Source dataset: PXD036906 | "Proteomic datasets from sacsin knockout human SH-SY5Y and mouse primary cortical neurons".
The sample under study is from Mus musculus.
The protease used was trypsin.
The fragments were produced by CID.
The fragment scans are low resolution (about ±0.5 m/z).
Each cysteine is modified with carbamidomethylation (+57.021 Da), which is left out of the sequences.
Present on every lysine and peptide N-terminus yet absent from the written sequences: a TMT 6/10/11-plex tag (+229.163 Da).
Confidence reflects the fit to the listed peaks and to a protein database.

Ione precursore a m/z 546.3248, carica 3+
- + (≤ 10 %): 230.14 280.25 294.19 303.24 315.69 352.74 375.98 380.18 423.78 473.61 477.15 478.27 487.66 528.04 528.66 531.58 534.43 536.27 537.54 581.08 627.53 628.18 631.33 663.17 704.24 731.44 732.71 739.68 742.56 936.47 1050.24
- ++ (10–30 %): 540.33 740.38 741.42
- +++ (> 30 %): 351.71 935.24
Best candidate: KN[Deamidated]GSQWTK, probability 98%
Error: -1.7 ppm; Matched intensity: 72%; Bonds covered: 6 of 7; Measured neutral mass: 1635.953 Da; Order not fixed by the main ion series: G3-S4
Interpreted peaks:
- b1^2, 294.19
- b2^2, 351.71
- y1, 375.98
- b4^2, 423.78
- y2, 477.15
- b5^2, 487.66
- parent-H2O^3, 540.33
- y3, 663.17
- b3-H2O, 741.42
- b3-H2O M+1, 742.56
- y6, 935.24